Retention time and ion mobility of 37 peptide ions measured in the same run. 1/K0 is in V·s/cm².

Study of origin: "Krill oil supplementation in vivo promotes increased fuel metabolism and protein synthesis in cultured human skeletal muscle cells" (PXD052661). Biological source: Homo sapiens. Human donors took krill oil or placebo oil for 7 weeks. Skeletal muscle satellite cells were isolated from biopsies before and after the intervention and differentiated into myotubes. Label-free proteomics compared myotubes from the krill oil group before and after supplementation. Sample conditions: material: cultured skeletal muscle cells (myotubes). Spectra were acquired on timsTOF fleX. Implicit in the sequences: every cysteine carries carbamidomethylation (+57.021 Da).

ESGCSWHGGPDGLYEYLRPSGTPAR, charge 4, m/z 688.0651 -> 1/K0 0.861, RT 30.4 min
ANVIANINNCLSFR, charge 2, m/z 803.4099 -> 1/K0 0.947, RT 35.3 min
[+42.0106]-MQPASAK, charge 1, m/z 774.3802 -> 1/K0 1.158, RT 10.7 min
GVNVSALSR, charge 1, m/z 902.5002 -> 1/K0 1.264, RT 15.6 min
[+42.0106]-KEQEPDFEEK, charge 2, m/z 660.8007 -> 1/K0 0.878, RT 10.8 min
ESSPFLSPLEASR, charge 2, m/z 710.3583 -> 1/K0 0.889, RT 32.3 min
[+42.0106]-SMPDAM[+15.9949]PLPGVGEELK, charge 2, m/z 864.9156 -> 1/K0 1.010, RT 40.0 min
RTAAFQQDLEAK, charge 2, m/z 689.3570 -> 1/K0 0.890, RT 12.8 min
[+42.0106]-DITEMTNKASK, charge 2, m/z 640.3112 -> 1/K0 0.866, RT 14.7 min
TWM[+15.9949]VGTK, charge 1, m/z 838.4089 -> 1/K0 1.216, RT 12.3 min
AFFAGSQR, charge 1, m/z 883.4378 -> 1/K0 1.246, RT 13.8 min
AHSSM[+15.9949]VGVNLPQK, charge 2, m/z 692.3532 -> 1/K0 0.870, RT 12.5 min
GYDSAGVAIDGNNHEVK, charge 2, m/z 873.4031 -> 1/K0 1.076, RT 14.7 min
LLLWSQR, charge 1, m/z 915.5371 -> 1/K0 1.269, RT 29.0 min
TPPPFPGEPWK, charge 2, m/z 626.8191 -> 1/K0 0.857, RT 29.5 min
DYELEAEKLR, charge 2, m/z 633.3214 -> 1/K0 0.879, RT 19.4 min
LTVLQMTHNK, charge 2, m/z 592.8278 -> 1/K0 0.857, RT 16.6 min
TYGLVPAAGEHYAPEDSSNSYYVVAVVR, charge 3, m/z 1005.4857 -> 1/K0 0.939, RT 37.1 min
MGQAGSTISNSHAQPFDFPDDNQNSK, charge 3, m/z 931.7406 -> 1/K0 0.903, RT 24.7 min
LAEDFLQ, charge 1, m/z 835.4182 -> 1/K0 1.203, RT 31.1 min
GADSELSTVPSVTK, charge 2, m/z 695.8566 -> 1/K0 0.886, RT 21.0 min
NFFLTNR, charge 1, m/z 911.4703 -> 1/K0 1.252, RT 24.2 min
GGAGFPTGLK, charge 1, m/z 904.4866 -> 1/K0 1.224, RT 19.0 min
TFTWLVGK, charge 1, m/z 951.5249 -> 1/K0 1.272, RT 32.6 min
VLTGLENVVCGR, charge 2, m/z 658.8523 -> 1/K0 0.903, RT 29.4 min
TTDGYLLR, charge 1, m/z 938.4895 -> 1/K0 1.274, RT 17.8 min
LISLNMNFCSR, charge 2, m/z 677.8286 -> 1/K0 0.881, RT 35.2 min
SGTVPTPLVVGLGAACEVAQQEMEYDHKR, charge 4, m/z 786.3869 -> 1/K0 0.907, RT 47.7 min
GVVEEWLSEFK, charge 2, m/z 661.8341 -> 1/K0 0.862, RT 48.9 min
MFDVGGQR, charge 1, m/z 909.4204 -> 1/K0 1.246, RT 16.3 min
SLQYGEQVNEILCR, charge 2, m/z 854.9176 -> 1/K0 0.993, RT 31.8 min
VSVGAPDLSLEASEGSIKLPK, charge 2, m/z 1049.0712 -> 1/K0 1.176, RT 35.1 min
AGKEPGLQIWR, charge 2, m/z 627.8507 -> 1/K0 0.864, RT 21.3 min
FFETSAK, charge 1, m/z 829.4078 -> 1/K0 1.209, RT 12.6 min
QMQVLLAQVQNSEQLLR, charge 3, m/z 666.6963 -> 1/K0 0.885, RT 43.8 min
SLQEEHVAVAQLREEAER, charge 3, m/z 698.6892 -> 1/K0 0.879, RT 20.2 min
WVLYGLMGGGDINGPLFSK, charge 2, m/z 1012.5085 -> 1/K0 1.059, RT 55.7 min